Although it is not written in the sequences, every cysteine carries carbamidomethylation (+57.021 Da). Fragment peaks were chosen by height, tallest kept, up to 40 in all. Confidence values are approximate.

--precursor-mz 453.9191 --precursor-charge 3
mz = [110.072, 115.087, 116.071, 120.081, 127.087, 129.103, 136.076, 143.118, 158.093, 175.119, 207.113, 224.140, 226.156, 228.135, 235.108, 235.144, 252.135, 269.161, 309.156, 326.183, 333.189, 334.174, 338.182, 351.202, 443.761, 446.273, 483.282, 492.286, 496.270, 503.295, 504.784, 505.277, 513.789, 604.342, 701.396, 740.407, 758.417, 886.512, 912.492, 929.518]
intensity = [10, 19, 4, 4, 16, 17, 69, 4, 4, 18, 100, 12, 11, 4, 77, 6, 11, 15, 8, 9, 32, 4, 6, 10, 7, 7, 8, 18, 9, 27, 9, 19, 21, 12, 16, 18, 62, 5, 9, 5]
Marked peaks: 175.119 -> y1+; 333.189 -> y3+; 446.273 -> y4+; 503.295 -> y5+; 604.342 -> y6+; 701.396 -> y7+; 351.202 -> y7++; 758.417 -> y8+; 929.518 -> y9+; 513.789 -> y10++; 235.108 -> b2+; 334.174 -> b3+; 158.093 -> y1-NH3+; 740.407 -> y8-H2O+; 912.492 -> y9-NH3+; 504.784 -> y10-H2O++; 505.277 -> b10-H2O++; 207.113 -> a2+; 228.135 -> internal GIG; 269.161 -> internal PK(carb); 326.183 -> internal PK(carb)G; 136.076 -> immonium Y
Potential peptides:
1. AYVPK(carb)GPTGIGTR (more likely than not, 75%)
Measured neutral mass: 1358.735 Da

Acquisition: The sample was obtained from Candidatus Nitrospira inopinata. Enzyme: trypsin. Fragment spectra were generated by HCD and measured on Q Exactive HF.